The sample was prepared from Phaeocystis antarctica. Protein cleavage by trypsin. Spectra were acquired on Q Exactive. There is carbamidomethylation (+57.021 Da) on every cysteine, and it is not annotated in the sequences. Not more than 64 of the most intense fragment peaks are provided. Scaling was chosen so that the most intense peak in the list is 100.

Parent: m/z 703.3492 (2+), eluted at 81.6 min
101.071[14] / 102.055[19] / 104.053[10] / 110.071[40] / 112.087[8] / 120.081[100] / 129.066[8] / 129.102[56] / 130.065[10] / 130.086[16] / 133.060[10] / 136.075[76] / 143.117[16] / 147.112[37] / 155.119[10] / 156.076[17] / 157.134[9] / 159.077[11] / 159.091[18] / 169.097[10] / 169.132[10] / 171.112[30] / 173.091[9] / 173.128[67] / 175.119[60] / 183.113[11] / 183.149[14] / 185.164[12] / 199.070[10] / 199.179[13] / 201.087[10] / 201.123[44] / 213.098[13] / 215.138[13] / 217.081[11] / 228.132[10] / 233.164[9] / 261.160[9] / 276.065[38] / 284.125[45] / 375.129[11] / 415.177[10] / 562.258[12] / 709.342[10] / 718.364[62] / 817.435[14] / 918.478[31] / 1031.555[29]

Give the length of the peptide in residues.
Number of residues: 11.

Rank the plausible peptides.
1. DCVITVPPYWR, very strong, 99%

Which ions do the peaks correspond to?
{"175.119": "y1 +R", "718.364": "y5", "817.435": "y6 +V", "918.478": "y7 +T", "1031.555": "y8 +I", "276.065": "b2 +DC", "375.129": "b3 +V", "112.087": "Imm-R-NH3", "136.075": "Imm-Y", "159.091": "Imm-W"}

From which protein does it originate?
Uncharacterized protein (PANT1444_LOCUS8815, A0A7S0EL18), residues 153 to 163.

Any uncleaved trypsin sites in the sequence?
There are none.